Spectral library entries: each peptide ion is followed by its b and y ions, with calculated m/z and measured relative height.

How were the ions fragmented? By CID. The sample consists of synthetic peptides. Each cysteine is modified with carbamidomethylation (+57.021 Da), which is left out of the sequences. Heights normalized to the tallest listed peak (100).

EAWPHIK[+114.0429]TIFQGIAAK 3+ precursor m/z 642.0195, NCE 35
201.087	2	b2
218.150	3	y2
289.187	6	y3
294.179	2	y6++
367.713	10	y7++
387.166	7	b3
402.271	5	y4
424.255	9	y8++
459.293	25	y5
474.779	19	y9++
484.219	2	b4
488.754	10	b7++
539.277	5	b8++
587.351	66	y6
595.848	20	y10++
621.278	12	b5
652.390	10	y11++
669.354	3	b10++
720.920	9	y12++
733.383	14	b11++
734.420	100	y7
761.894	3	b12++
769.446	68	y13++
818.436	5	b13++
847.504	19	y8
853.954	5	b14++
862.486	29	y14++
889.473	6	b15++
898.004	6	y15++
948.551	27	y9
976.500	6	b7

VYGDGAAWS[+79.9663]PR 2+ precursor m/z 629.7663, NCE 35
263.139	9	b2
272.172	14	y2
320.160	5	b3
384.165	1	y6++
412.676	2	y7++
435.187	5	b4
439.170	18	y3
470.190	3	y8++
492.209	3	b5
498.700	8	y9++
563.246	10	b6
580.232	100	y10++
696.286	25	y5
767.324	5	y6
820.362	10	b8
824.345	10	y7
939.372	4	y8
987.361	2	b9
996.393	31	y9
1084.414	1	b10

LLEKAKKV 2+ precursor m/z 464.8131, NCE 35
227.175	23	b2
246.181	22	y2
278.179	1	b5++
342.226	12	b6++
351.729	12	y6++
356.218	9	b3
374.276	5	y3
406.274	100	b7++
408.271	30	y7++
445.313	14	y4
484.313	7	b4
555.350	13	b5
573.408	19	y5
683.445	27	b6
702.451	54	y6
811.540	3	b7
815.535	5	y7

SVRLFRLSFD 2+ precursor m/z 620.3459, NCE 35
187.108	4	b2
281.113	16	y2
343.209	20	b3
368.145	2	y3
380.235	41	b6++
436.777	11	b7++
449.245	7	y7++
456.293	7	b4
480.293	41	b8++
481.229	5	y4
527.296	23	y8++
553.827	100	b9++
576.830	18	y9++
603.361	36	b5
637.330	14	y5
759.462	7	b6
784.399	34	y6
897.483	59	y7
959.578	4	b8